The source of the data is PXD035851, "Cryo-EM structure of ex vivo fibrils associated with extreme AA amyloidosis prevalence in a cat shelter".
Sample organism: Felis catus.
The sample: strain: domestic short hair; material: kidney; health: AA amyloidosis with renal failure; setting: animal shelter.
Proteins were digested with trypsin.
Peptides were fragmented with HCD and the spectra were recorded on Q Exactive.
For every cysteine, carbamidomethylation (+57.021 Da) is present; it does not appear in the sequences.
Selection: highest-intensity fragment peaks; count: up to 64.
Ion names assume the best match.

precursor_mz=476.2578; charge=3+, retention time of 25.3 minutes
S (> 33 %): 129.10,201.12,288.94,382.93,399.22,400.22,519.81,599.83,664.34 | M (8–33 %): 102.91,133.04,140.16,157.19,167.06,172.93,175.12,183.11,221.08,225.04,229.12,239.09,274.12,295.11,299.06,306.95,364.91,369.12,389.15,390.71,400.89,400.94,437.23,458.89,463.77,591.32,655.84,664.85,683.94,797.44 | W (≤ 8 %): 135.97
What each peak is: 133.04 immonium C(cam), 175.12 y1, 201.12 a2, 229.12 b2, 274.12 int. CL, 389.15 b3, 390.71 y7-NH3++, 399.22 y7++, 400.22 y10+++, 519.81 y9++, 591.32 y10-NH3++, 599.83 y10++, 655.84 y11-NH3++, 664.34 y11++, 797.44 y7
Candidate: VECLKPGQPSRR [high]
Molecular formula: C59H103N21O18S | Calculated monoisotopic mass: 1425.7511 Da | Cleavages seen: 5 of 11 | Taxon: Felis catus | Measured neutral mass: 1425.752 Da